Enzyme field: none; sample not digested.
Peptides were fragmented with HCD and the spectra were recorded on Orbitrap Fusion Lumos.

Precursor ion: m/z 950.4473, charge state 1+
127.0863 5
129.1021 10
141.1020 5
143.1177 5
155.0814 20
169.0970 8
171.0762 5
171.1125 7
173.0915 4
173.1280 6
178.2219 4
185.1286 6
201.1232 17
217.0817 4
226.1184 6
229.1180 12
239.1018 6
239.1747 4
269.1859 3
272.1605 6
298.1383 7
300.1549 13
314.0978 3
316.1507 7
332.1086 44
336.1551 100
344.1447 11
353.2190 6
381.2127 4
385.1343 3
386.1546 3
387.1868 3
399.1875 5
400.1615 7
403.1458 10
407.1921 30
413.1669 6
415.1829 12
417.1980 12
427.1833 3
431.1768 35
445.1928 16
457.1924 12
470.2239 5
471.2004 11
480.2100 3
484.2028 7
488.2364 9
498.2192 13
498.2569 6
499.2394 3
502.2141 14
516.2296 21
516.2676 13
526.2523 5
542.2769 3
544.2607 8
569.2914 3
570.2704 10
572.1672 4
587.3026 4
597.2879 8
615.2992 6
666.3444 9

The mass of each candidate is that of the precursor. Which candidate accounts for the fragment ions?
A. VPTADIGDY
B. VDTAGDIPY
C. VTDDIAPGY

C
Count of matched b and y ions: 0 for A, 2 for B and 8 for C.

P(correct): 99%
Identified fragments:
173.1280,a2
201.1232,b2
226.1184,internal APG
239.1018,y2
300.1549,internal DIA
314.0978,internal TDD-H2O
316.1507,b3
332.1086,internal TDD
336.1551,y3
344.1447,internal DDI
407.1921,y4
413.1669,b4-H2O
415.1829,internal DDIA
431.1768,b4
445.1928,internal TDDI
516.2676,a5
526.2523,b5-H2O
544.2607,b5
587.3026,a6
597.2879,b6-H2O
615.2992,b6